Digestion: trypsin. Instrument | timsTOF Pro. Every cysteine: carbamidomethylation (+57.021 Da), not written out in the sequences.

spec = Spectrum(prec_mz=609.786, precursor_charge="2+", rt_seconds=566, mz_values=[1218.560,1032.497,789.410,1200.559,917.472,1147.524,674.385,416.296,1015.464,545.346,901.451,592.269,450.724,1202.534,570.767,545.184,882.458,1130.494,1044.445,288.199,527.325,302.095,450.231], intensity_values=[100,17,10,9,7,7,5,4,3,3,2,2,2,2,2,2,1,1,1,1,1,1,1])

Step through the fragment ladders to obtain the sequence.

For precursor m/z 609.786 and charge 2+: neutral mass 1217.557 Da.

For the y series, read from the C-terminus and start from water plus a proton (19.018):
y2 288.199: +269.181 = possibly L/I + R
y3 416.296: +128.097 = K
y4 545.346: +129.050 = E
y5 674.385: +129.039 = E
y6 789.410: +115.025 = D
y7 917.472: +128.062 = Q
y8 1032.497: +115.025 = D
y9 1147.524: +115.027 = D
Gap from the last y ion to MH+: 71.04 = A

b ions, from the N-terminus, starting at a proton (1.007):
b ion 302.095: +301.088 = possibly D + W
b ion 545.184: +243.089 = possibly D + Q, or E + N, or G + W
b ion 1044.445: +499.261 = an unassigned stretch
Subtract the last b ion from the whole peptide (MH+, less water): 156.11 = R

Joining the ladders at b 1044.445 and y 288.199: 113.07 = L/I

The match is ADDQDEEKIR (calculated mass 1217.552 Da). The mass differences alone cannot distinguish L from I.

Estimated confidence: near certain, 99%
Ions assigned:
  288.199 y2
  302.095 b3
  416.296 y3
  450.231 y7-H2O(2+)
  450.724 y7-NH3(2+)
  527.325 y4-H2O
  545.184 b5
  545.346 y4
  674.385 y5
  789.410 y6
  917.472 y7
  1015.464 y8-NH3
  1032.497 y8
  1044.445 b9
  1130.494 y9-NH3
  1147.524 y9
  1218.560 p